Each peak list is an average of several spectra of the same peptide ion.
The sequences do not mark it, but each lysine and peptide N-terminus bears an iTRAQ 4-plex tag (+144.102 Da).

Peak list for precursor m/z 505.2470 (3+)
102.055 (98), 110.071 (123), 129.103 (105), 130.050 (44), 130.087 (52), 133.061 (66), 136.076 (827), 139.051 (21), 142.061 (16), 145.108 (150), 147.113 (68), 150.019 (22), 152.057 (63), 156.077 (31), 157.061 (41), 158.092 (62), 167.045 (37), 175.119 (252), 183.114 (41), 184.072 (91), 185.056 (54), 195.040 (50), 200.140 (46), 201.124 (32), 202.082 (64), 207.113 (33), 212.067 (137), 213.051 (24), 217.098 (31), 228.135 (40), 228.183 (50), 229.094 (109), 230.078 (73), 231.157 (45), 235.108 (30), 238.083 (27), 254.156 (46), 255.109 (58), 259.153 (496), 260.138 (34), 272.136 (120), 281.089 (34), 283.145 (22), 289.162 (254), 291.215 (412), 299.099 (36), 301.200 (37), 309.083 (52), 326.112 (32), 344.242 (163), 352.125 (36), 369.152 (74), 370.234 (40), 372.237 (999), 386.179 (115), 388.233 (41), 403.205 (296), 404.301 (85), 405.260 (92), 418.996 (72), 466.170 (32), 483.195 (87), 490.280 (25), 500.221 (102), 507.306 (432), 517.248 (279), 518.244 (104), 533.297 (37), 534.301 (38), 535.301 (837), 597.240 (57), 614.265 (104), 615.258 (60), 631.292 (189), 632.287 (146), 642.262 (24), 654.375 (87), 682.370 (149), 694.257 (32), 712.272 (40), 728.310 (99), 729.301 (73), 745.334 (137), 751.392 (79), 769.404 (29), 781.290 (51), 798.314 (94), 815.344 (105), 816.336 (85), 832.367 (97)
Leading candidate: NLYFSNNNNNR, secure, 99%
Matched intensity: 70%
Peak assignments: 175.12 y1, 289.16 y2, 403.21 y3, 517.25 y4, 631.29 y5, 745.33 y6, 832.37 y7, 259.15 b1, 372.24 b2, 535.30 b3, 682.37 b4, 769.40 b5, 158.09 y1-NH3, 272.14 y2-NH3, 386.18 y3-NH3, 500.22 y4-NH3, 614.27 y5-NH3, 728.31 y6-NH3, 815.34 y7-NH3, 751.39 b5-H2O, 231.16 a1, 344.24 a2, 507.31 a3, 654.38 a4, 184.07 internal-SN-H2O, 202.08 internal-SN, 207.11 internal-FS-CO, 217.10 internal-FS-H2O, 229.09 internal-NN, 235.11 internal-FS, 136.08 Y immonium, 145.11 tag ion, 518.24 y4 isotope, 615.26 y5-NH3 isotope, 632.29 y5 isotope, 816.34 y7-NH3 isotope

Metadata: Source organism: Plasmodium falciparum. The data were collected using HCD fragmentation.